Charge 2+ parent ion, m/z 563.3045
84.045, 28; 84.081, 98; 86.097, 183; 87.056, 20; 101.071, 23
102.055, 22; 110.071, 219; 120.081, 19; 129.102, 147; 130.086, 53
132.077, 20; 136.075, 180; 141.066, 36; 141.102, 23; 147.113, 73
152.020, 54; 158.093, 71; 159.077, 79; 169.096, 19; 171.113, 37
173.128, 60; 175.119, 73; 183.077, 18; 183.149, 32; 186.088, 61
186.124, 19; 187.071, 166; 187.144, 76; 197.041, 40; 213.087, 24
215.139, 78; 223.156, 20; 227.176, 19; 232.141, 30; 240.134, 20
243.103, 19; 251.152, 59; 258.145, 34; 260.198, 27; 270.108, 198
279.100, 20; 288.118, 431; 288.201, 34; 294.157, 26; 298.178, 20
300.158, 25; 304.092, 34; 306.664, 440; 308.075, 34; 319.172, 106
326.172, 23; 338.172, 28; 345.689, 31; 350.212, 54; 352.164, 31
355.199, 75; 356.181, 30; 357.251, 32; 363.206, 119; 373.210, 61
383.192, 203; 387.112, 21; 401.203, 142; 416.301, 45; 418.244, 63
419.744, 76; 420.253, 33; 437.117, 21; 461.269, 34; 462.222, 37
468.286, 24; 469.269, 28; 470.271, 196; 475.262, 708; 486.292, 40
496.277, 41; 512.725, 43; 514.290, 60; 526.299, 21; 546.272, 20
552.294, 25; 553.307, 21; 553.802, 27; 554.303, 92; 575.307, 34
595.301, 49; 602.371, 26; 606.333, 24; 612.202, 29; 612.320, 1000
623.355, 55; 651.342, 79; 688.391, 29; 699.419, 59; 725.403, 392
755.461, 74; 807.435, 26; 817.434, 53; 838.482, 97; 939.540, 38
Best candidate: GETLLHGVSGR
Conf.: 0.99
PTMs: none
Theoretical neutral mass: 1124.5938 Da
Precursor mass error: +0.6 ppm
Explained intensity: 71%
Cleavages seen: 9 of 10
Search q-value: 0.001
Cleavage: one end was not made by the enzyme
Peak assignments: {"84.045": "immonium E-H2O", "86.097": "immonium L/I", "102.055": "immonium E", "110.071": "immonium H", "158.093": "y1-NH3", "159.077": "a2", "175.119": "y1", "187.071": "b2", "187.144": "TL-CO internal", "215.139": "TL internal", "223.156": "LH-CO internal", "227.176": "LL internal", "232.141": "y2", "251.152": "LH internal", "270.108": "b3-H2O", "288.118": "b3", "294.157": "HGV internal", "306.664": "y6^2", "319.172": "y3", "326.172": "b6^2", "363.206": "y7^2", "373.210": "a4", "383.192": "b4-H2O", "401.203": "b4", "418.244": "y4", "419.744": "y8^2", "461.269": "y9-H2O^2", "470.271": "y9^2", "475.262": "y5", "486.292": "a5", "496.277": "b5-H2O", "514.290": "b5", "554.303": "precursor-H2O^2", "595.301": "y6-NH3", "612.320": "y6", "651.342": "b6", "725.403": "y7", "807.435": "b8", "838.482": "y8", "939.540": "y9"}

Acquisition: Organism(s): Maribacter sp. MAR_2009_72. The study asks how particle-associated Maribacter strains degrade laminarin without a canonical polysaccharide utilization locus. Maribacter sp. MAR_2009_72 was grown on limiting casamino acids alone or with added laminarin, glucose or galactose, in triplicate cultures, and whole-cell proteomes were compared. Proteolytic enzyme: trypsin. MS/MS on Q Exactive HF, fragmentation by HCD.